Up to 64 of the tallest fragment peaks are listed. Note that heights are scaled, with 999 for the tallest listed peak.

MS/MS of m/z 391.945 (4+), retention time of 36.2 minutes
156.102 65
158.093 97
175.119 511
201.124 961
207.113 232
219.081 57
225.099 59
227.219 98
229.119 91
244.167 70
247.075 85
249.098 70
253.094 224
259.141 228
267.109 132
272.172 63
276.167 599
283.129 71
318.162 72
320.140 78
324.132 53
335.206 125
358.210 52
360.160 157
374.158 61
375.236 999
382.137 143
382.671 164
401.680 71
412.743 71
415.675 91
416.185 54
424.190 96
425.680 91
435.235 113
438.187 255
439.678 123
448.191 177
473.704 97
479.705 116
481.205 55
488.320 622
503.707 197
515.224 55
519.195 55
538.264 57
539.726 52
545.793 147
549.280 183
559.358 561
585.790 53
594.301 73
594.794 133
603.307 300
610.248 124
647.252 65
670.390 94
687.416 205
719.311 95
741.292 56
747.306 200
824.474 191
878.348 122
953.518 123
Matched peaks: {"y1 +R": 175.119, "y2 +T": 276.167, "y3 +V": 375.236, "y4 +L": 488.320, "y5 +A": 559.358, "y6 +Q": 687.416, "y7 +H": 824.474, "y7^2": 412.743, "y8 +E": 953.518, "y9^2 +H": 545.793, "y10^2 +D": 603.307, "b2 +MD": 247.075, "b3 +I": 360.160, "b6 +DHE": 741.292, "b7 +H": 878.348, "b7^2": 439.678, "b8^2 +Q": 503.707, "y1-NH3": 158.093, "y2-NH3": 259.141, "y3-NH3": 358.210, "y6-NH3": 670.390, "y6-H2O^2": 335.206, "y10-H2O^2": 594.301, "y10-NH3^2": 594.794, "a2": 219.081, "int(VT)": 201.124, "int(DH-CO)": 225.099, "int(DI)": 229.119, "int(HE-H2O)": 249.098, "int(DH)": 253.094, "int(HE)": 267.109, "int(DHE)": 382.137, "int(DIDH)": 481.205, "int(DHEH)": 519.195}
Putative peptide: MDIDHEHQALVTR
Probability correct: 0.99
Mods: none | Theoretical neutral mass: 1563.7464 Da | Share of listed intensity explained: 72% | Backbone bonds with an ion: 11 of 12 | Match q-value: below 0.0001 | Protein: Unconventional myosin-VI (myo6a, A0A8M9PH95) | Neutral mass: 1563.751 Da

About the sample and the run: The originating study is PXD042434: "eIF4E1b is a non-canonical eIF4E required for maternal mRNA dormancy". The sample material stems from Danio rerio. Anti-GFP agarose immunoprecipitation from oocyte or embryo lysates, on-bead tryptic digestion; nanoLC (PepMap C18, 120 min gradient) on Orbitrap Exploris 480 or Orbitrap Eclipse with FAIMS, data-dependent acquisition. Protein cleavage by trypsin. Ions fragmented via HCD.